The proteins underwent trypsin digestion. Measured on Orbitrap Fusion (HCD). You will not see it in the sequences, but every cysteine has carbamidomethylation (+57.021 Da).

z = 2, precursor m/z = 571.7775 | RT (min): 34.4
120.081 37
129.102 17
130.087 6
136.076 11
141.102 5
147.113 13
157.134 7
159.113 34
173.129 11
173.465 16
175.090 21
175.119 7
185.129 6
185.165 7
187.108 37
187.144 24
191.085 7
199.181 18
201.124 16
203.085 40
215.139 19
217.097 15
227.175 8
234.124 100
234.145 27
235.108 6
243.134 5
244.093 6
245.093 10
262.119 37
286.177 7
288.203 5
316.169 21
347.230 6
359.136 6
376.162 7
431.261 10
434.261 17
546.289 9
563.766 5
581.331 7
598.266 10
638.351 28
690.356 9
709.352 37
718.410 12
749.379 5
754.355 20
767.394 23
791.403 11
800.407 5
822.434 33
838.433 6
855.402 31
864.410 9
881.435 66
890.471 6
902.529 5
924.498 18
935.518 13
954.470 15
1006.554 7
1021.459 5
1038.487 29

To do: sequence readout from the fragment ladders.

The 2+ precursor ion, m/z 571.7775, has neutral mass 1141.540 Da.

y ions in order from the C-terminus, measured from water plus a proton (19.018):
y1 147.113: +128.095 = K
y2 234.145: +87.032 = S
y3 347.230: +113.085 = L/I
y4 434.261: +87.031 = S
y5 581.331: +147.070 = F
y6 638.351: +57.020 = G
y7 767.394: +129.043 = E
y8 881.435: +114.041 = N
The last y ion falls 261.11 short of MH+, which corresponds to a gap (could be F + N, in either order)

b series from the N-terminal end, starting value H+ (1.007):
b2 262.119: +261.112 = a gap (could be F + N, in either order)
b3 376.162: +114.043 = N

So far the sequence reads <261.112>NEGFSLSK, with masses in place of the unread parts. Read L as L or I.

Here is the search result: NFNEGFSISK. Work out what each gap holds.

NF accounts for the 261.112 gap (calc. 261.111).
Its calculated mass is 1141.540 Da, and the precursor gives 1141.540.

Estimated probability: 99%
Ion assignments: 234.124 = a2; 881.435 = y8; 120.081 = immonium F; 262.119 = b2; 638.351 = y6; 234.145 = y2; 767.394 = y7; 434.261 = y4; 129.102 = y1-H2O; 147.113 = y1; 245.093 = b2-NH3; 864.410 = y8-NH3; 581.331 = y5; 376.162 = b3; 359.136 = b3-NH3; 347.230 = y3; 130.087 = y1-NH3; 749.379 = y7-H2O
Another precursor seems to contribute: SVVTGVEM[+15.9949]FR (2+, m/z 570.79): 175.119 = y1; 187.108 = b2; 286.177 = b3; 598.266 = y4; 754.355 = y6; 855.402 = y7; 954.470 = y8